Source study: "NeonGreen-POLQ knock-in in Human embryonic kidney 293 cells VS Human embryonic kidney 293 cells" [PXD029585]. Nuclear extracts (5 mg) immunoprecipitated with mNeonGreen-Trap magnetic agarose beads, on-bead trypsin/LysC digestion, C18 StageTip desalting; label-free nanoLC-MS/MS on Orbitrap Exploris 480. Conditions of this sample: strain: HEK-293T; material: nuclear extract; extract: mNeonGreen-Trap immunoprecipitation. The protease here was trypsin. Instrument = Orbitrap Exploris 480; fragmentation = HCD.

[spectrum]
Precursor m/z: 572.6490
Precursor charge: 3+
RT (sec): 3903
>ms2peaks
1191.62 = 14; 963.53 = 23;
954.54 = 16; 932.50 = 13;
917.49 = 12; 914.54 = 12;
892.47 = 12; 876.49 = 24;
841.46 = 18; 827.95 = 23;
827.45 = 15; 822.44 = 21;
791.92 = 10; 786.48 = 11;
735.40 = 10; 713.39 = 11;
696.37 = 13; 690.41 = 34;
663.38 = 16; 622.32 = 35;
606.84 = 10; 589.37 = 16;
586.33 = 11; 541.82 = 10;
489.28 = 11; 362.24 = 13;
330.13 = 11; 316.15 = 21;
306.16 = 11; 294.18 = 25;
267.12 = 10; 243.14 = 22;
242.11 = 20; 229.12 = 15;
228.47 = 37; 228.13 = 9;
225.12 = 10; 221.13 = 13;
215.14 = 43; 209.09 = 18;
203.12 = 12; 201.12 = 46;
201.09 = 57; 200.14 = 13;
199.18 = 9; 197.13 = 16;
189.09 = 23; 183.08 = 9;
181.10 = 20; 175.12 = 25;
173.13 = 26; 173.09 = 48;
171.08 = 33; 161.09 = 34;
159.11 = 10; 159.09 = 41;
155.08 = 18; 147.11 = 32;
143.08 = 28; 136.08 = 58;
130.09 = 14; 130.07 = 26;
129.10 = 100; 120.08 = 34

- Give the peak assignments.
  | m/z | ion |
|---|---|
| 147.11 | y1 +K |
| 362.24 | y3 +SK |
| 589.37 | y5 +NI |
| 690.41 | y6 +T |
| 876.49 | y7 +W |
| 963.53 | y8 +S |
| 1191.62 | y10 +DL |
| 696.37 | y12(2+) +SL |
| 129.10 | y1-H2O |
| 130.09 | y1-NH3 |
| 209.09 | b2-NH3 |
| 622.32 | b6-H2O |
| 735.40 | b7-H2O |
| 822.44 | b8-H2O |
| 316.15 | SLD internal |
| 159.09 | imm(W) |

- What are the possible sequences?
  1. QPVSLDLSWTNISKK - 0.99

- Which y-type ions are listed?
  y1, y3, y5, y6, y7, y8, y10 and y12.

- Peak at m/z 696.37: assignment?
  At m/z 696.37: y12(2+), corresponding to the last 12 residues (SLDLSWTNISKK), charge 2+.